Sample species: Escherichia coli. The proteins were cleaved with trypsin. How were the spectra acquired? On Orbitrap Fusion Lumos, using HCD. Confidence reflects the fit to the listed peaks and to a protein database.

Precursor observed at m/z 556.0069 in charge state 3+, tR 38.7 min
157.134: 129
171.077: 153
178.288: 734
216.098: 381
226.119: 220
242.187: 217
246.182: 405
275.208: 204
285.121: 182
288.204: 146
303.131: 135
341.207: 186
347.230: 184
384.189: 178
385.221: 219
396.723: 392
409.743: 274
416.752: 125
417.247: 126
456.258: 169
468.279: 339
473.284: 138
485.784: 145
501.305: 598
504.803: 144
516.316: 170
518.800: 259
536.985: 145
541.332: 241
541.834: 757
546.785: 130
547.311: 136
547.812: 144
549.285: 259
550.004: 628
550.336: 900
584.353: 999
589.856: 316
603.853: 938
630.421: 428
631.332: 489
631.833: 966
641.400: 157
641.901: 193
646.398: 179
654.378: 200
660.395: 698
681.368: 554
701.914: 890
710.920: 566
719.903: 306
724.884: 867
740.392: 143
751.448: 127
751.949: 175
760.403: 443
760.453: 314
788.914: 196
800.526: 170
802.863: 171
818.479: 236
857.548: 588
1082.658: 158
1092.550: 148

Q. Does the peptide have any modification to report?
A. No modification to report.

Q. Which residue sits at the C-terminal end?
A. Lysine, written K.

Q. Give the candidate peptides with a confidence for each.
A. LRDAKPQGGIGLLTVK
Certainty: 0.99

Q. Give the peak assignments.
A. b5+ = 584.353, b12++ = 603.853, parent-NH3+++ = 550.336, b14-H2O++ = 701.914, y11++ = 541.834, b13++ = 660.395, parent-H2O+++ = 550.004, y9+ = 857.548, b14++ = 710.920, y6+ = 630.421, y2+ = 246.182, b7-NH3++ = 396.723, b15++ = 760.453, b10++ = 518.800, int(PQ) = 226.119, b3+ = 385.221, y13++ isotope = 641.901, b6++ = 341.207, y3+ = 347.230, b15-H2O++ isotope = 751.949, y8+ = 800.526, b4+ = 456.258, y11+ = 1082.658, y13++ = 641.400, b11++ isotope = 547.812, b11++ = 547.311, b15-H2O++ = 751.448

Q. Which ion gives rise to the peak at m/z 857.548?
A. m/z 857.548 is labelled y9+, which refers to the last 9 residues (GGIGLLTVK), charge 1+.